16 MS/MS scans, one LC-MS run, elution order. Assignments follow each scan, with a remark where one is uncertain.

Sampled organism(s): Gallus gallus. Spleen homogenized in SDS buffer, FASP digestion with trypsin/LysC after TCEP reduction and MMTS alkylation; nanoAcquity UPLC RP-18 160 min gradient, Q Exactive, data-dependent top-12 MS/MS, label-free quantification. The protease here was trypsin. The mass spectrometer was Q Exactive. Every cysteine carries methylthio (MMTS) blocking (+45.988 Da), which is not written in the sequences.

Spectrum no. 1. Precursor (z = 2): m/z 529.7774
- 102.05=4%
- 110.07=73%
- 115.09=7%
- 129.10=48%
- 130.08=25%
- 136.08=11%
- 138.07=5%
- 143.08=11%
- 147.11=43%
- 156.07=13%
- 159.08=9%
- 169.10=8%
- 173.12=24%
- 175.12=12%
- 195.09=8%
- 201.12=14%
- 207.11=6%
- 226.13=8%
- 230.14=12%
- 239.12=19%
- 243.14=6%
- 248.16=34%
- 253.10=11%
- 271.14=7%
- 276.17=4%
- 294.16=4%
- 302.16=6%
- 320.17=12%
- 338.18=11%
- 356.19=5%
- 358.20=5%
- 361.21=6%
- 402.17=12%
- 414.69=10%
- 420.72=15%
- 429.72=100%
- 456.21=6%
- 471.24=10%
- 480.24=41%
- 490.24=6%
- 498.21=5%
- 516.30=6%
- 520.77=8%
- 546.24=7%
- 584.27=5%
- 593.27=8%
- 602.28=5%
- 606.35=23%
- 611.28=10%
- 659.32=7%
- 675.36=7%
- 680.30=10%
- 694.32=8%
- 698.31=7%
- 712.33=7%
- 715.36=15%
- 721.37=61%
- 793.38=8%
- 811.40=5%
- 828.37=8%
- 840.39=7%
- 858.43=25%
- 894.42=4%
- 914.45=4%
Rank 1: VTHN[Deamidated]GTSITK
Estimated confidence: confident, 99%
Molecular formula: C44H75N13O17
Fragment matches:
Imm-H: 110.07
y1-NH3: 130.08
y1: 147.11
y2: 248.16
HN[Deamidated] internal: 253.10
b3-H2O: 320.17
b3: 338.18
y8-H2O++: 420.72
y8++: 429.72
y9-H2O++: 471.24
y9++: 480.24
precursor-H2O++: 520.77
b6-H2O: 593.27
y6: 606.35
b6: 611.28
b7-H2O: 680.30
b7: 698.31
y7: 721.37
b8-H2O: 793.38
b8: 811.40
y8: 858.43
b9-H2O: 894.42

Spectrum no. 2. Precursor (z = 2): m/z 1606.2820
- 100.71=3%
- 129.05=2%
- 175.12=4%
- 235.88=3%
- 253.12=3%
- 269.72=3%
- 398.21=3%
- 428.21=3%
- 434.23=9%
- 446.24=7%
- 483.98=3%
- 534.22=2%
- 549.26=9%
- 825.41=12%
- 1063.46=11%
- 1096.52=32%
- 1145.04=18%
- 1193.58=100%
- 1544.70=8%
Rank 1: APSTAPTGAAPPPPGPPPPPAPSHPSSGADDSATR at M+1
Estimated confidence: possible, 60%
Fragment matches:
y1: 175.12
b5: 428.21
y4: 434.23
PPPPG internal: 446.24
y5: 549.26
b10: 825.41
y11: 1063.46
y23++: 1096.52
y24++: 1145.04
y25++: 1193.58

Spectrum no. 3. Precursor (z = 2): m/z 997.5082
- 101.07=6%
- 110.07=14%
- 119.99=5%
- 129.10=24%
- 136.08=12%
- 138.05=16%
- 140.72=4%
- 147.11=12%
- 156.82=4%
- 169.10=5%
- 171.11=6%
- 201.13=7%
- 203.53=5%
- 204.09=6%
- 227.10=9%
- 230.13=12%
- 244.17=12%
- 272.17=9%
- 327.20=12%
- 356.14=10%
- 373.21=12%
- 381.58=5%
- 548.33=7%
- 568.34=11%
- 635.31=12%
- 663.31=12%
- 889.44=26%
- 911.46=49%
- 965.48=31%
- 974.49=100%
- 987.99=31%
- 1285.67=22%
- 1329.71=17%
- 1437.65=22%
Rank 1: ISSCLLNKLELSSGEQPK at M+2
Estimated confidence: likely, 65%
Fragment matches:
Imm-Q: 101.07
y1-H2O: 129.10
y1: 147.11
b2: 201.13
y2: 244.17
b6: 663.31
y9: 974.49
precursor-NH3++: 987.99
y12: 1329.71

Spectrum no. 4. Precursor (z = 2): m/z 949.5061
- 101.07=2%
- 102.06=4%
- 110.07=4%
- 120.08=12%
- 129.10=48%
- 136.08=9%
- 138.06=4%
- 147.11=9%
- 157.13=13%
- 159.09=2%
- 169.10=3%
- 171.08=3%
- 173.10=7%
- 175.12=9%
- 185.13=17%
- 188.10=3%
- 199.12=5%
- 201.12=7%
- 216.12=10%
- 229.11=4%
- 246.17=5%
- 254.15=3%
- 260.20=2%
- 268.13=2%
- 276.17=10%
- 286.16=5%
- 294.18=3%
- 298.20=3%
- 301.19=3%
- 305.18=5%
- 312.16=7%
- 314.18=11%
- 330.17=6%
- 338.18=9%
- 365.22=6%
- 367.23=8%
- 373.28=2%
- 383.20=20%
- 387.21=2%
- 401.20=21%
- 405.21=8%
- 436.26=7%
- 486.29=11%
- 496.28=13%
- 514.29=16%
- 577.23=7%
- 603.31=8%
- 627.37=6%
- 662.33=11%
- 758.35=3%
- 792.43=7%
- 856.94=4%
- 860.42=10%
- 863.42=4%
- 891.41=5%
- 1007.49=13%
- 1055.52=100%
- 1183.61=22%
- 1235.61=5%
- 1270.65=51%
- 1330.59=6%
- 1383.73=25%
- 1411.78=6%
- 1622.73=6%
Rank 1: ALESLLSKPVTYQEYR at M+1
Estimated confidence: confident, 99%
Molecular formula: C86H137N21O27; Source protein: BCL2 like 13 (BCL2L13, A0A8V0YHC3)
Fragment matches:
Imm-Q: 101.07
Imm-E: 102.06
Imm-Y: 136.08
a2: 157.13
y1: 175.12
b2: 185.13
SL internal: 201.12
LES-H2O internal: 312.16
LES internal: 330.17
y2: 338.18
b4-H2O: 383.20
b4: 401.20
a5: 486.29
b5-H2O: 496.28
b5: 514.29
b6: 627.37
y5: 758.35
y13++: 792.43
y14++: 856.94
y8: 1055.52
y9: 1183.61
y10: 1270.65
y11: 1383.73

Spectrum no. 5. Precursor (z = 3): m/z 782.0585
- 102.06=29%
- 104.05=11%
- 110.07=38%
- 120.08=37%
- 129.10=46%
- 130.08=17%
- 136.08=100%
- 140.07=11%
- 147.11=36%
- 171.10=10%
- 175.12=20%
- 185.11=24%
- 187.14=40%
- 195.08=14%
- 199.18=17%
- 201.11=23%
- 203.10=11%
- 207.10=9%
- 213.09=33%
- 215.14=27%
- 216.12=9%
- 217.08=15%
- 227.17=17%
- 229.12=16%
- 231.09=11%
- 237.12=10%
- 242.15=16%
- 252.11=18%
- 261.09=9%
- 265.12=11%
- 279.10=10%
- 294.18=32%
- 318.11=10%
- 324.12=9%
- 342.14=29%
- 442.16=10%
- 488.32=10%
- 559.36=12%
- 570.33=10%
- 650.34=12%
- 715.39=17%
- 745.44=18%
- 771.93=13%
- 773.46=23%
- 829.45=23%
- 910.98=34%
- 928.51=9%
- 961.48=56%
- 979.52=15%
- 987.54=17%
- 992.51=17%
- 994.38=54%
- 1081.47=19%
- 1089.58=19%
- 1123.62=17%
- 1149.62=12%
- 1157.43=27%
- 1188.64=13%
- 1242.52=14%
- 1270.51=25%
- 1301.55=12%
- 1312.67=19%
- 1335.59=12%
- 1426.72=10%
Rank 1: ETEYYDILQVKPTASSEEIK at M+1
Estimated confidence: confident, 99%
Molecular formula: C104H163N23O38; Source protein: DnaJ homolog subfamily A member 1 (DNAJA4, A0A8V1A4B0)
Fragment matches:
a1: 102.06
y1-H2O: 129.10
Imm-Y: 136.08
y1: 147.11
a2: 203.10
b2: 231.09
YYD internal: 442.16
y12-NH3++: 650.34
y13++: 715.39
y14++: 771.93
y15++: 829.45
y16++: 910.98
y9: 961.48
y17++: 992.51
y10: 1089.58
y11: 1188.64

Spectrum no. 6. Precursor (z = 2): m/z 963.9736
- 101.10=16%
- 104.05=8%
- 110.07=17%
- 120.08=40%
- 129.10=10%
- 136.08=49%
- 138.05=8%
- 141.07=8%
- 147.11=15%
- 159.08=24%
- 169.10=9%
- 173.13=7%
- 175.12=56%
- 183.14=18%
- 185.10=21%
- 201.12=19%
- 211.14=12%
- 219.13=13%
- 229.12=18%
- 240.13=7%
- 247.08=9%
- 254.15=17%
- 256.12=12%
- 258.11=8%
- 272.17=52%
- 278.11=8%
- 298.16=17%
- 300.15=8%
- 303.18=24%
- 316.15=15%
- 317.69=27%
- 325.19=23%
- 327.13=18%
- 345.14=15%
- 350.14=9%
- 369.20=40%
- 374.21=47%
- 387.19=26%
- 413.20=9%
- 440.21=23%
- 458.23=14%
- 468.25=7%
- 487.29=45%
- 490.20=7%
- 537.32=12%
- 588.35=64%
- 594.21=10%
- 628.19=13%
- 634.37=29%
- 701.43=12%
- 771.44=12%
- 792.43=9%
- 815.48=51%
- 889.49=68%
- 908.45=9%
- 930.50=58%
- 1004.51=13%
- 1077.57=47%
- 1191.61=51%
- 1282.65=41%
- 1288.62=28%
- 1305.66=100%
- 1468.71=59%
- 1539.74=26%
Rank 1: ASIDAYNNFDNITLAQR at M+1
Estimated confidence: confident, 99%
Molecular formula: C83H128N24O29; Source protein: Clathrin heavy chain (CLTCL1, A0A8V1A986)
Fragment matches:
Imm-F: 120.08
Imm-Y: 136.08
b2-H2O: 141.07
b2: 159.08
SI-CO internal: 173.13
y1: 175.12
SI internal: 201.12
ID internal: 229.12
b3-H2O: 254.15
YN internal: 278.11
IDA internal: 300.15
y2: 303.18
SID internal: 316.15
DAY internal: 350.14
y3: 374.21
b4: 387.19
b5-H2O: 440.21
b5: 458.23
y5: 588.35
y6: 701.43
y7: 815.48
y8: 930.50
y9: 1077.57
y10: 1191.61
y11-NH3: 1288.62
y11: 1305.66
y12: 1468.71
y13: 1539.74

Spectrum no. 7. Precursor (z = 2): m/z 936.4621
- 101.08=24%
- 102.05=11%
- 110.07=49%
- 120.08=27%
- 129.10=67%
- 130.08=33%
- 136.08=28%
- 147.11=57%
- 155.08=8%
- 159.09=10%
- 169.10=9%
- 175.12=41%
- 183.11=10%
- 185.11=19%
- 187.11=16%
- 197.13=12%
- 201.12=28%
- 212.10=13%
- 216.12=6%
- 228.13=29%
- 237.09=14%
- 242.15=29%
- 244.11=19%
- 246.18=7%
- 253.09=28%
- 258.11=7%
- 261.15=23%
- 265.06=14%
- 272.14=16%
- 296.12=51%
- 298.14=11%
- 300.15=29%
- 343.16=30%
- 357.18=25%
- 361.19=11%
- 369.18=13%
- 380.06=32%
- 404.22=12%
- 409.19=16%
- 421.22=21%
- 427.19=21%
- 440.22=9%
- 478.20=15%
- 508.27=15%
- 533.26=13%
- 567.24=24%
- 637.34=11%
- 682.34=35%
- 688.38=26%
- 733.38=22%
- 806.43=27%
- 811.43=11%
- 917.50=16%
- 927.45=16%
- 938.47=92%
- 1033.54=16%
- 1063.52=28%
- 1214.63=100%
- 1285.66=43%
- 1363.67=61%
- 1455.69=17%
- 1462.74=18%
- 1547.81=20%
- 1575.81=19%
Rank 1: YTRPGLPTFSQDVLCK at M+1
Estimated confidence: likely, 80%
Fragment matches:
Imm-F: 120.08
Imm-Y: 136.08
y1: 147.11
QDV internal: 343.16
y3: 409.19
b3: 421.22
FSQD internal: 478.20
y4: 508.27
b12++: 682.34
b6: 688.38
precursor-NH3++: 927.45
b9: 1033.54
b12: 1363.67
b13: 1462.74
b14: 1575.81

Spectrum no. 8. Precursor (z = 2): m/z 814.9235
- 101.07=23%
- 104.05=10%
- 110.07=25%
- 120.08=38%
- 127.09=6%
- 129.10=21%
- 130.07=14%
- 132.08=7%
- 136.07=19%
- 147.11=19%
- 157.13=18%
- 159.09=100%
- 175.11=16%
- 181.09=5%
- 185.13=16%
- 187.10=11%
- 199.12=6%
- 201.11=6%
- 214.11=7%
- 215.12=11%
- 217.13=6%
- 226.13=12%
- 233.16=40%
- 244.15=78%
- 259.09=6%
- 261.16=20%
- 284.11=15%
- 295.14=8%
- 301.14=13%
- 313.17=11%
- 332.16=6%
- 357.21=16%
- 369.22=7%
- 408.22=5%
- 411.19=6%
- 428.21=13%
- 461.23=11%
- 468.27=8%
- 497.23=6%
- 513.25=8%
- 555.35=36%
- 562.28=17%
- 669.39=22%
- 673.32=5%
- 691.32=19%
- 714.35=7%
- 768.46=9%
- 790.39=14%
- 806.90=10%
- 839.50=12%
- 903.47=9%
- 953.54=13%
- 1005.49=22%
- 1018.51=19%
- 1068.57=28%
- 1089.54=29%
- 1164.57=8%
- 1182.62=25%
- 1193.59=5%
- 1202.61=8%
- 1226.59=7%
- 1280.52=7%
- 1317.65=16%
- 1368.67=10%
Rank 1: FLWNN[Deamidated]NAVNPTLPK
Estimated confidence: probable, 95%
Molecular formula: C76H113N19O21
Fragment matches:
Imm-F: 120.08
y1: 147.11
Imm-W: 159.09
a2: 233.16
b2: 261.16
y9-H2O++: 468.27
y5: 555.35
y6: 669.39
y7: 768.46
y8: 839.50
y9: 953.54
y10: 1068.57
y11: 1182.62
y12: 1368.67

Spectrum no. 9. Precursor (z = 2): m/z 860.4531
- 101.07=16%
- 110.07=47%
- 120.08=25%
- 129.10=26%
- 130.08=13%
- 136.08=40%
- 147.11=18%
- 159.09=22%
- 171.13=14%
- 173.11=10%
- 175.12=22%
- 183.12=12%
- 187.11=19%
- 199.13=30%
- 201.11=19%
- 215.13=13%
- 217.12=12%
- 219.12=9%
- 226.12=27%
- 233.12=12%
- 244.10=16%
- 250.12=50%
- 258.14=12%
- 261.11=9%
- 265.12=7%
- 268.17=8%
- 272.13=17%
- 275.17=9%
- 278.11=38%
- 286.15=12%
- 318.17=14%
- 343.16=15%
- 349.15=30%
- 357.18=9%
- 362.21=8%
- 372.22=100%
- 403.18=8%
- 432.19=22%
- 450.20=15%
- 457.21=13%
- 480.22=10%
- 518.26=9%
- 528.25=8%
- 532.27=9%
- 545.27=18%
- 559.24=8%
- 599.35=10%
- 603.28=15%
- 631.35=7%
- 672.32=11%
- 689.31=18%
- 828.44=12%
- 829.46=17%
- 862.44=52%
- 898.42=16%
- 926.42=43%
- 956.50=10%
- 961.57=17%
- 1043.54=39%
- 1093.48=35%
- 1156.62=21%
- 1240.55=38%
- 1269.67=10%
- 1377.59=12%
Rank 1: NYATLISELDNIPQK at M+1
Estimated confidence: confident, 99%
Molecular formula: C76H123N19O26; Source protein: Carbonic anhydrase 4 (CA4, A0A8V1AKN8)
Fragment matches:
Imm-Q: 101.07
Imm-Y: 136.08
y1: 147.11
a2: 250.12
y2: 275.17
b2: 278.11
LDN internal: 343.16
b3: 349.15
y3: 372.22
b4-H2O: 432.19
b4: 450.20
b5-H2O: 545.27
y5: 599.35
y8: 956.50
y9: 1043.54
y10: 1156.62

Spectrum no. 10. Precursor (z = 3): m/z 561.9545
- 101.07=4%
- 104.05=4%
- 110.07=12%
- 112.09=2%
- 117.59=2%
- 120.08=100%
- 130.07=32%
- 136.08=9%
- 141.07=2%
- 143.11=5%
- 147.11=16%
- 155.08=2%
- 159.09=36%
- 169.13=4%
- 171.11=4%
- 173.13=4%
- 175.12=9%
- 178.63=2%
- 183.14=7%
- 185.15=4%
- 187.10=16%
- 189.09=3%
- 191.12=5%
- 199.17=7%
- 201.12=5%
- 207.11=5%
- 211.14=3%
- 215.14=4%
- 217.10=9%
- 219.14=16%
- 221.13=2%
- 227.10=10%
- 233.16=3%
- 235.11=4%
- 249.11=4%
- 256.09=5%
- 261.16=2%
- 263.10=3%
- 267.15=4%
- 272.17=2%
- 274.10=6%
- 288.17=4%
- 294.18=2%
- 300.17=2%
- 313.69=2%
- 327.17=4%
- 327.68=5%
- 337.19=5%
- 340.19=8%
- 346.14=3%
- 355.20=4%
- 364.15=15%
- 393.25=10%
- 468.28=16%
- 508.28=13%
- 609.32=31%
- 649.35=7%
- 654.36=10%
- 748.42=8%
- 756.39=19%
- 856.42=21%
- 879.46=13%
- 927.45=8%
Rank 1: KPELWSDAFTDFVK at M+1
Estimated confidence: confident, 99%
Molecular formula: C80H115N17O23; Source protein: Serine/threonine-protein kinase 4 (STK4, Q5ZJK4)
Fragment matches:
Imm-F: 120.08
y1: 147.11
Imm-W: 159.09
PE internal: 227.10
DF-CO internal: 235.11
SDA-H2O internal: 256.09
DF internal: 263.10
SDA internal: 274.10
b5++: 327.68
b3-H2O: 337.19
PEL internal: 340.19
FTD-H2O internal: 346.14
b3: 355.20
FTD internal: 364.15
y3: 393.25
b4: 468.28
y4: 508.28
y5: 609.32
b5: 654.36
y6: 756.39
b7: 856.42
b8: 927.45

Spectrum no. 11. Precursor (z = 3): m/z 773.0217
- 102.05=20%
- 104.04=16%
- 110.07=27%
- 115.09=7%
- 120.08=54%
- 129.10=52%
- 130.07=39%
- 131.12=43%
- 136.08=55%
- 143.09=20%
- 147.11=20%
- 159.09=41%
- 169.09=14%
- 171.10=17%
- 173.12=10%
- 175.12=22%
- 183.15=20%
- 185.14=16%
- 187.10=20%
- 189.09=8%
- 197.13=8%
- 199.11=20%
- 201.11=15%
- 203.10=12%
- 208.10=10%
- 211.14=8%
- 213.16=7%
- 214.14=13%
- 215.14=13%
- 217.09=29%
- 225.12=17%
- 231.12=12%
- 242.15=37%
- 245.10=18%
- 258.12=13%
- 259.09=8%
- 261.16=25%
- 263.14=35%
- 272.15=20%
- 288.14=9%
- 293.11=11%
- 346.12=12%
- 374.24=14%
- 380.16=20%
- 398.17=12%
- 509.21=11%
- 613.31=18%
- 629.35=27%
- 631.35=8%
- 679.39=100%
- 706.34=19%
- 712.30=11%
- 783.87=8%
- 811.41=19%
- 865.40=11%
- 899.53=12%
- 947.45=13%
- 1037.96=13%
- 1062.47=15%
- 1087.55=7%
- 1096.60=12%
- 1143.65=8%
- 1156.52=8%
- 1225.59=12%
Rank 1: LQSEEYYEVLDHCSSILNK at M+1
Estimated confidence: probable, 90%
Molecular formula: C100H154N24O35S2; Source protein: AH receptor-interacting protein (AIP, Q7T048)
Fragment matches:
Imm-E: 102.05
Imm-H: 110.07
Imm-Y: 136.08
y1: 147.11
b2-NH3: 225.12
b2: 242.15
y2: 261.16
SEE internal: 346.12
y3: 374.24
y13++: 783.87
y14++: 865.40
y8: 947.45
y17++: 1037.96
y9: 1062.47

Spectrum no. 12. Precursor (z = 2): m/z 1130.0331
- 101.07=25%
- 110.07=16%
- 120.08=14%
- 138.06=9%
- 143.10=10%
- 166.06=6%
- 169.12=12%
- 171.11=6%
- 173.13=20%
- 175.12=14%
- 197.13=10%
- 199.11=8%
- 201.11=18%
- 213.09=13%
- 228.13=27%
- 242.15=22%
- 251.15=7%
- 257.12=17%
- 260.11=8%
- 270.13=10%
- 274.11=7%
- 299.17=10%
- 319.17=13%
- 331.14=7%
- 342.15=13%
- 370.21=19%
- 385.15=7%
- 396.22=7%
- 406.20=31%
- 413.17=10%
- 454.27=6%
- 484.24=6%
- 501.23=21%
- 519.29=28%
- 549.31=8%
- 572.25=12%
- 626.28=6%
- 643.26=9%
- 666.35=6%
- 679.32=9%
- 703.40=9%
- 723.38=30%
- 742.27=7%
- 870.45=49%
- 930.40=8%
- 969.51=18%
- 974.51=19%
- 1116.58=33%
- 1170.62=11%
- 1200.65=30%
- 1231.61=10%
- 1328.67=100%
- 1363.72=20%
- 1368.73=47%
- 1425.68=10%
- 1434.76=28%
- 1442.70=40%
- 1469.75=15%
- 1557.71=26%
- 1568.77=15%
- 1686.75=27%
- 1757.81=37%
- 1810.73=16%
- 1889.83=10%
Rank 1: AAVQMAEDNPDFVFGFISGSR at M+1
Estimated confidence: confident, 99%
Molecular formula: C100H148N26O32S
Fragment matches:
Imm-Q: 101.07
Imm-F: 120.08
AV internal: 171.11
y1: 175.12
PD internal: 213.09
VQ internal: 228.13
b3: 242.15
QM internal: 260.11
AVQ internal: 299.17
y3: 319.17
QMA internal: 331.14
b4: 370.21
y4: 406.20
y5: 519.29
y6: 666.35
y7: 723.38
y8: 870.45
b9: 930.40
y9: 969.51
y10: 1116.58
y11: 1231.61
y12: 1328.67
y13-NH3: 1425.68
y13: 1442.70
y14: 1557.71
y15: 1686.75
y16: 1757.81

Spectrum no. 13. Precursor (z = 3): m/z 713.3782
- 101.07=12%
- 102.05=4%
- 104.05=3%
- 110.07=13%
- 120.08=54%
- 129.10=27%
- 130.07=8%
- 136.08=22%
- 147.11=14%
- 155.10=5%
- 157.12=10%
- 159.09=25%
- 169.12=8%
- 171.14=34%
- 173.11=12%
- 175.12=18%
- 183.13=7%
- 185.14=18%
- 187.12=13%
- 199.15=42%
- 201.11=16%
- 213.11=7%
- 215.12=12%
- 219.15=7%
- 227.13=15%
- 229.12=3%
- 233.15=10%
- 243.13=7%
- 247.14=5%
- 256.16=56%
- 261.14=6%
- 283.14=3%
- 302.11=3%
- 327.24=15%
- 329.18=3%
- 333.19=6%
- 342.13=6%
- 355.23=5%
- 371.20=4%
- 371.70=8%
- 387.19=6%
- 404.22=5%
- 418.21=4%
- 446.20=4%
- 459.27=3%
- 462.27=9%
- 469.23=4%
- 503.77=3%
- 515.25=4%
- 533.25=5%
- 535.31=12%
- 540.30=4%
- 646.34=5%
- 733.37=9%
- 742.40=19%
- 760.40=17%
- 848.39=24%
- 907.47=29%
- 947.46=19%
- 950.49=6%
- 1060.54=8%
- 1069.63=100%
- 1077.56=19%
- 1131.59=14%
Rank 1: KGYIPSNFVALVDSLEQEK at M+1
Estimated confidence: confident, 99%
Molecular formula: C97H153N23O31; Source protein: Tyrosine-protein kinase (BLK, E1BYL7)
Fragment matches:
Imm-Q: 101.07
Imm-F: 120.08
y1-H2O: 129.10
y2-NH3++: 130.07
Imm-Y: 136.08
y1: 147.11
b7-H2O++: 371.70
y3-NH3: 387.19
y3: 404.22
PSNF internal: 446.20
b4: 462.27
b9++: 503.77
y4-H2O: 515.25
y4: 533.25
y5: 646.34
y6: 733.37
b7-H2O: 742.40
b7: 760.40
y7: 848.39
b8: 907.47
y8: 947.46
y9: 1060.54
b10: 1077.56
y10: 1131.59

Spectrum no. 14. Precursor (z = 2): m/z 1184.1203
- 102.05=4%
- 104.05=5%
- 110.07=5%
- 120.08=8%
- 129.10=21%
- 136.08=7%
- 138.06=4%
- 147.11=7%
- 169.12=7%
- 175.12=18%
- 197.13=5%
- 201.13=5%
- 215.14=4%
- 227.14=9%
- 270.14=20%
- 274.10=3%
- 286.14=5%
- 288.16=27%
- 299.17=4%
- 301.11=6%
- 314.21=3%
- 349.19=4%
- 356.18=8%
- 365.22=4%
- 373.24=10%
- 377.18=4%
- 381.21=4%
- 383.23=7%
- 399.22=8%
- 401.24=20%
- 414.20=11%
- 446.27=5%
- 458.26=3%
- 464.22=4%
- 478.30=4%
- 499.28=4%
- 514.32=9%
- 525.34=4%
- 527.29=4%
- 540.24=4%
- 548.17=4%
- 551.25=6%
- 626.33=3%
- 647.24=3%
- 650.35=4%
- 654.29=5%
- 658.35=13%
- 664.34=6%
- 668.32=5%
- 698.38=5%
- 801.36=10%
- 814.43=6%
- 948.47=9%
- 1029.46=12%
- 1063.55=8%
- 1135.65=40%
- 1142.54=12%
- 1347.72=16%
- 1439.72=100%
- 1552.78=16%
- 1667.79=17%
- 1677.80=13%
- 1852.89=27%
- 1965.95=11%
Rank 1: SSLILGQDIPLSIEVFNYSDR at M+1
Estimated confidence: confident, 99%
Molecular formula: C106H168N26O35; Source protein: Erythrocyte membrane protein band 4.2 (EPB42, A0A8V0ZY50)
Fragment matches:
Imm-E: 102.05
Imm-F: 120.08
Imm-Y: 136.08
y1: 175.12
b3-H2O: 270.14
b3: 288.16
LGQ internal: 299.17
GQD internal: 301.11
SLI internal: 314.21
a4: 373.24
y3: 377.18
b4-H2O: 383.23
b4: 401.24
LGQD internal: 414.20
b5: 514.32
y4: 540.24
y5: 654.29
y6: 801.36
b8: 814.43
y8: 1029.46
y9: 1142.54
y12: 1439.72
y13: 1552.78
y16: 1852.89

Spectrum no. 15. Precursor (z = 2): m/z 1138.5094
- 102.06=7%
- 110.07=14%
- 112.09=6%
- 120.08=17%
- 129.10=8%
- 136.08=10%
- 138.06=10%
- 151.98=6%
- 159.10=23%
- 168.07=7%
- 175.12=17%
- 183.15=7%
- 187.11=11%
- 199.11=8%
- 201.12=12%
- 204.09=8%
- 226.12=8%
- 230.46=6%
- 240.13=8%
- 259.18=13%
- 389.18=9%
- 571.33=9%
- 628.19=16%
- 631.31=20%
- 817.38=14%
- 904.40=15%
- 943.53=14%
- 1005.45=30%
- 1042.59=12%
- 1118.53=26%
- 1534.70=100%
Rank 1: SVLSGCFPGCLLTSGEAEQQR at M+2
Estimated confidence: probable, 90%
Molecular formula: C93H152N26O32S4; Source protein: G protein subunit alpha 13 (GNA13, A0A1D5PQE8)
Fragment matches:
Imm-E: 102.06
Imm-R-NH3: 112.09
Imm-F: 120.08
y1: 175.12
b2: 187.11
LS internal: 201.12
y5: 631.31
y7: 817.38
y8: 904.40
y9: 1005.45
y10: 1118.53
y14: 1534.70

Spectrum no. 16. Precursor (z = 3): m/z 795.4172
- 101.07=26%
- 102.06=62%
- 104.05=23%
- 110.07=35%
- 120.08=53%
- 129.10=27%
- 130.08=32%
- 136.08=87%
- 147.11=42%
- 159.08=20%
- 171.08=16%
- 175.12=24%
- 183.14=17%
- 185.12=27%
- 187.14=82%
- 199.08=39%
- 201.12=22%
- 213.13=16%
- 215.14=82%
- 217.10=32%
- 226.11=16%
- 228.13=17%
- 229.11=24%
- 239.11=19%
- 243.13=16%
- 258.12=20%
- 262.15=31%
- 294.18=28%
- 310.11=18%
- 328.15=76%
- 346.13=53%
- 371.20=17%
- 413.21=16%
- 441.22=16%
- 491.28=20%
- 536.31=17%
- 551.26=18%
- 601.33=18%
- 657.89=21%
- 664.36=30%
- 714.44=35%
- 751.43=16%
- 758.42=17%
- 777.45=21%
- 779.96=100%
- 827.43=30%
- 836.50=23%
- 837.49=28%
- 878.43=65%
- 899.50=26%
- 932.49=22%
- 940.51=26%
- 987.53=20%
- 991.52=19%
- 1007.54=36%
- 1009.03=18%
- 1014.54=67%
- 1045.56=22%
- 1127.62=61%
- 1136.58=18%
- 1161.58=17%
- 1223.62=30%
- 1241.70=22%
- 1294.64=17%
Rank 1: TLIVNNLSYAASEETLQELFK at M+1
Estimated confidence: probable, 95%
Molecular formula: C107H171N25O36; Source protein: Nucleolin (NCL, P15771)
Fragment matches:
Imm-Q: 101.07
Imm-E: 102.06
Imm-F: 120.08
Imm-Y: 136.08
y1: 147.11
b2: 215.14
y2: 294.18
y4: 536.31
y5: 664.36
b7-NH3: 751.43
y6: 777.45
b8-H2O: 837.49
y8: 1007.54
y9: 1136.58
y10: 1223.62
y11: 1294.64